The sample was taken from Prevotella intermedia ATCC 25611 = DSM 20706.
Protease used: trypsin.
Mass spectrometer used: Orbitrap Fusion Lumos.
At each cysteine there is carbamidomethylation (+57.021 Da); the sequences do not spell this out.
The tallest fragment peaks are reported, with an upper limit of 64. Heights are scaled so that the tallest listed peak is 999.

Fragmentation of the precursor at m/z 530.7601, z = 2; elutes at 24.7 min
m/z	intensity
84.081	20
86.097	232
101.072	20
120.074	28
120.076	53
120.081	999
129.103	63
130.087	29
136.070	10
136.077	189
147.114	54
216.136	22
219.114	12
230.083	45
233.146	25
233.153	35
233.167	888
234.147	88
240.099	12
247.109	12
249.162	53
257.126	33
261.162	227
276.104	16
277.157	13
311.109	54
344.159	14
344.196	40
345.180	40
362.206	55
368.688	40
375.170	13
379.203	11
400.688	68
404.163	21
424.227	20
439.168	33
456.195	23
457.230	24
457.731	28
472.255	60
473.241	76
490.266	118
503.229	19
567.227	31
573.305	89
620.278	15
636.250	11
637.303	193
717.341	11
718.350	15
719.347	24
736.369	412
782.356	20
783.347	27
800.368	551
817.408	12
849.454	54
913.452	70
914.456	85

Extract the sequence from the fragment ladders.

Precursor neutral mass is 1059.506 Da (m/z 530.7601, charge state 2+).

We read the y series from the C-terminus, starting from water plus a proton (19.018):
y1 147.114: +128.096 = K
y2 234.147: +87.033 = S
y3 362.206: +128.059 = Q
y4 490.266: +128.060 = Q
y5 637.303: +147.037 = M(+15.99)
y6 800.368: +163.065 = Y
y7 913.452: +113.084 = L/I
Going from the last y ion to the whole peptide (MH+): 147.06 = F

b series | from N-terminus | start H+ (1.007):
b2 261.162: +260.155 = a mass that would fit F + L/I
b3 424.227: +163.065 = Y

For the matched peptide, FLYM(+15.99)QQSK, the calculated mass is 1059.506 Da. Note that the steps do not separate L from I.

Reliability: very strong
Ions assigned: 84.081 -> K-NH3 immonium, 86.097 -> L/I immonium, 101.072 -> Q immonium, 120.081 -> F immonium, 129.103 -> y1-H2O, 130.087 -> y1-NH3, 136.077 -> Y immonium, 147.114 -> y1, 216.136 -> y2-H2O, 233.167 -> a2, 234.147 -> y2, 249.162 -> internal LY-CO, 257.126 -> internal QQ, 261.162 -> b2, 276.104 -> internal M(+15.99)Q, 277.157 -> internal LY, 311.109 -> internal YM(+15.99), 344.159 -> internal QQS, 344.196 -> y3-H2O, 345.180 -> y3-NH3, 362.206 -> y3, 368.688 -> y6-CH4SO^2+, 400.688 -> y6^2+, 404.163 -> internal M(+15.99)QQ, 424.227 -> b3, 439.168 -> internal YM(+15.99)Q, 457.230 -> y7^2+, 472.255 -> y4-H2O, 473.241 -> y4-NH3, 490.266 -> y4, 567.227 -> internal YM(+15.99)QQ, 573.305 -> y5-CH4SO, 620.278 -> y5-NH3, 637.303 -> y5, 736.369 -> y6-CH4SO, 782.356 -> y6-H2O, 783.347 -> y6-NH3, 800.368 -> y6, 849.454 -> y7-CH4SO, 913.452 -> y7